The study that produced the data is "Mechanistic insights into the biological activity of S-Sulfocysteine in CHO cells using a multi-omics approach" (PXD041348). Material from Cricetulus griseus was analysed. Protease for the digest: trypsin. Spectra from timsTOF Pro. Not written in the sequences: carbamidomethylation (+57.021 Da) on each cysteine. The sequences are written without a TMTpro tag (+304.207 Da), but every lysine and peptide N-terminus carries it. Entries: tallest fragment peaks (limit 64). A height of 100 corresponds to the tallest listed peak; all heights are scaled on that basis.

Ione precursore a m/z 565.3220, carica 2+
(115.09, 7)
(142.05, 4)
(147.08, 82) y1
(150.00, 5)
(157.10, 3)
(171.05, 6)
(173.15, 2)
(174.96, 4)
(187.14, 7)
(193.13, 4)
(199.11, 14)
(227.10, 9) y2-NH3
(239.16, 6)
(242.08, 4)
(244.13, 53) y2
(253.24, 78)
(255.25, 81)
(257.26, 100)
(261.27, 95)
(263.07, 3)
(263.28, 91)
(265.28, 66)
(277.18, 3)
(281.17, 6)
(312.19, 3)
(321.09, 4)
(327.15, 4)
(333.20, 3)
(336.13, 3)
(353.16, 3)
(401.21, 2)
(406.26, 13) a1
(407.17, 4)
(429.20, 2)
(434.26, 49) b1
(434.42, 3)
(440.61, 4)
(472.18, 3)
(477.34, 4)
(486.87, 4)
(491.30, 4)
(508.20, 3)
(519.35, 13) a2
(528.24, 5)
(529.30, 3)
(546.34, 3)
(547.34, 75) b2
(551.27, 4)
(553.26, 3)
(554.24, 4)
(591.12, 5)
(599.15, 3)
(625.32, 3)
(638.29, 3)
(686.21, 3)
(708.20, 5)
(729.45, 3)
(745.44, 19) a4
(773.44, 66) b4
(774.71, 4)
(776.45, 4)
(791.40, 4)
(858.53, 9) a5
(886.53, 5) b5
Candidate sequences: {"EIPELPQ": "strong", "ELPELPQ": "very weak"}
Mods: only the fixed ones
Chemical formula: C45[13C]7H85N9[15N]2O16
Theoretical neutral mass: 1128.6351 Da
Mass error: -5.0 ppm
Explained intensity: 36%
Bonds covered: 5 of 6
Neutral mass: 1128.629 Da
Residues the ladder does not order: P3-E4